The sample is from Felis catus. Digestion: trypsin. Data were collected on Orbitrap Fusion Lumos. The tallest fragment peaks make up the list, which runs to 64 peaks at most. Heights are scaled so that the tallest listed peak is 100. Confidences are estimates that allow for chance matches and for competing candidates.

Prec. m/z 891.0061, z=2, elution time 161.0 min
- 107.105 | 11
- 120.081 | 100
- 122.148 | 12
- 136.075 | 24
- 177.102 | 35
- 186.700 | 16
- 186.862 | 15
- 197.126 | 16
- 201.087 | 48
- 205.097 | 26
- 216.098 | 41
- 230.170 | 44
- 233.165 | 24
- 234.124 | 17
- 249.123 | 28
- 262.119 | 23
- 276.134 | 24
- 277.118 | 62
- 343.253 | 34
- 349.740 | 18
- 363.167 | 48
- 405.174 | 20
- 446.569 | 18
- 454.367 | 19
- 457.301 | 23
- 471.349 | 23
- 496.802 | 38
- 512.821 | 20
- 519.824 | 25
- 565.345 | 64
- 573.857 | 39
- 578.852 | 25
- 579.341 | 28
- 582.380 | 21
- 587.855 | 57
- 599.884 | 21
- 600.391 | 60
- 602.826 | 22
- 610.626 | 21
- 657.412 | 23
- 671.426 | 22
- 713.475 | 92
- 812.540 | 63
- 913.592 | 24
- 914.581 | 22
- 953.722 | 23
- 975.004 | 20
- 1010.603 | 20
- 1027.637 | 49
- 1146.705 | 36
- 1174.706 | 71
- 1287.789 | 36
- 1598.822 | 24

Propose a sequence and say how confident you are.
LK[TMT6plex]EIVTNFLAGFEA
Probability correct: 99%

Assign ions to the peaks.
- immonium F, 120.081
- internal GF-CO, 177.102
- y2-H2O+, 201.087
- internal GF, 205.097
- internal TN, 216.098
- whole tag, 230.170
- internal NF-CO, 234.124
- internal FE-CO, 249.123
- internal NF, 262.119
- internal AGF, 276.134
- internal FE, 277.118
- internal TNF, 363.167
- y4-H2O+, 405.174
- b2+, 471.349
- b8-H2O++, 578.852
- b8-NH3++, 579.341
- b3-H2O+, 582.380
- b8++, 587.855
- b3+, 600.391
- b4+, 713.475
- b5+, 812.540
- b6+, 913.592
- b7-NH3+, 1010.603
- b7+, 1027.637
- a8+, 1146.705
- b8+, 1174.706
- b9+, 1287.789

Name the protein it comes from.
ATP synthase subunit alpha (ATP5F1A, A0ABI7YD11), residues 540 to 553.